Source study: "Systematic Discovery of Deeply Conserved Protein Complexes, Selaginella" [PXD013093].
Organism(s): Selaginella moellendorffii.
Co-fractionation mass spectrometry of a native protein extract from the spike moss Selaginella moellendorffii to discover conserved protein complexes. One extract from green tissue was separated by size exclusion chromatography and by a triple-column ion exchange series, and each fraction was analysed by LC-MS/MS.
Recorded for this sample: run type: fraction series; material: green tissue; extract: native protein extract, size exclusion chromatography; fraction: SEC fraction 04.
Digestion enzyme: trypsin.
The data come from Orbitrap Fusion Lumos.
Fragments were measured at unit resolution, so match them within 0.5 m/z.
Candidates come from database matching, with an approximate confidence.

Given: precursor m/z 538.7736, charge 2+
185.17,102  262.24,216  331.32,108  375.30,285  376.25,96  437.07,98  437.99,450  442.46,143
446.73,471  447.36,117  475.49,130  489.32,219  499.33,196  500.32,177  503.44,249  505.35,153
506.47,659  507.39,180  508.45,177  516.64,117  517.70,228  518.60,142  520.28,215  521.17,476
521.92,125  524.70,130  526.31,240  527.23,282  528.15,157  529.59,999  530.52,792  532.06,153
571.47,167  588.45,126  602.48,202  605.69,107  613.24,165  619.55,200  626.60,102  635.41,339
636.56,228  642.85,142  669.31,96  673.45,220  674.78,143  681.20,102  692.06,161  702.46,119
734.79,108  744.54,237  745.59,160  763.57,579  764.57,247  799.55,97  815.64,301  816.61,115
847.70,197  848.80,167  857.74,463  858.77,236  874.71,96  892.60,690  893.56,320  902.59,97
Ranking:
1. ALEQEMLSR	99%
PTMs: none; Chemical formula: C44H77N13O16S; Calculated monoisotopic mass: 1075.5332 Da; Mass error: -0.5 ppm; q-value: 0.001; Protein's organism: Selaginella moellendorffii; Measured neutral mass: 1075.533 Da; Order not fixed by the main ion series: none
Fragment assignments: {"185.17": "b_2", "262.24": "y_2", "375.30": "y_3", "376.25": "y_3 M+1", "442.46": "b_4", "446.73": "y_7++", "503.44": "y_8++", "506.47": "y_4", "507.39": "y_4 M+1", "529.59": "parent-H2O++", "571.47": "b_5", "635.41": "y_5", "702.46": "b_6", "763.57": "y_6", "764.57": "y_6 M+1", "815.64": "b_7", "816.61": "b_7 M+1", "892.60": "y_7", "893.56": "y_7 M+1", "902.59": "b_8"}